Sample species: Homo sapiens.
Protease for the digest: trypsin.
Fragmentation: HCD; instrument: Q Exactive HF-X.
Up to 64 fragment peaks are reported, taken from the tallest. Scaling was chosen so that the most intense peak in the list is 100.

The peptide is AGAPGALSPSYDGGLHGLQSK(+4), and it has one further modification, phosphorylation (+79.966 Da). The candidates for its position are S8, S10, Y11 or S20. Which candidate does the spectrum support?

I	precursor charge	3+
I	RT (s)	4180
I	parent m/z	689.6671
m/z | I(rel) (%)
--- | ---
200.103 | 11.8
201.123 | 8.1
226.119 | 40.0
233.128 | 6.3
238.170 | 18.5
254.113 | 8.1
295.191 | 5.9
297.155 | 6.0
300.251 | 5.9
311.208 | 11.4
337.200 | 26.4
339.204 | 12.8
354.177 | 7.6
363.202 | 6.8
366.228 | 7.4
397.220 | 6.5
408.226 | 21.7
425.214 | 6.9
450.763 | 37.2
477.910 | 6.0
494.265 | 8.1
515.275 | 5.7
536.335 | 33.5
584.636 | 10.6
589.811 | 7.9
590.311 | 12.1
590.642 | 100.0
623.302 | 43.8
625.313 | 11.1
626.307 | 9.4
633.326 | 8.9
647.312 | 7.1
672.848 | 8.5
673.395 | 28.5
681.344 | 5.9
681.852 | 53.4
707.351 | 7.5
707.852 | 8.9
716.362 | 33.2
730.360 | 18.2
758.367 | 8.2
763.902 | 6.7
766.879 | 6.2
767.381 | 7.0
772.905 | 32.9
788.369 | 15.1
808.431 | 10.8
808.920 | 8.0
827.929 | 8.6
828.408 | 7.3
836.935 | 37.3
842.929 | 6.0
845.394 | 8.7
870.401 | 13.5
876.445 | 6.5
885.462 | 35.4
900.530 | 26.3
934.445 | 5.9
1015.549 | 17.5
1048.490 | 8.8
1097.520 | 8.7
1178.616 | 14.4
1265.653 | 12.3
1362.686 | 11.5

A fit to y13^2 at 681.852, y12 at 1265.653 and y13 at 1362.686 is obtained with S8 and not with S10. The evidence from y13^2 at 681.852, y11 at 1178.616 and y12 at 1265.653 fits S8 and not Y11. The observation of y9^2 at 450.763, y5 at 536.335 and y13^2 at 681.852 is consistent with S8 and inconsistent with S20. It sits on S8: AGAPGALS(ph)PSYDGGLHGLQSK(+4).

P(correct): 99%
Annotated peaks:
200.103  b3
226.119  GAP internal
238.170  y2
297.155  b4
337.200  y6^2
339.204  PGAL internal
354.177  b5
366.228  y3
397.220  a6
425.214  b6
450.763  y9^2
536.335  y5
589.811  y11^2
623.302  y18^3
633.326  y12^2
672.848  y13-H2O^2
673.395  y6
681.852  y13^2
716.362  y14-H3PO4^2
772.905  y15-H3PO4^2
808.431  y16-H3PO4^2
836.935  y17-H3PO4^2
885.462  y18-H3PO4^2
900.530  y9
934.445  y18^2
1015.549  y10
1178.616  y11
1265.653  y12
1362.686  y13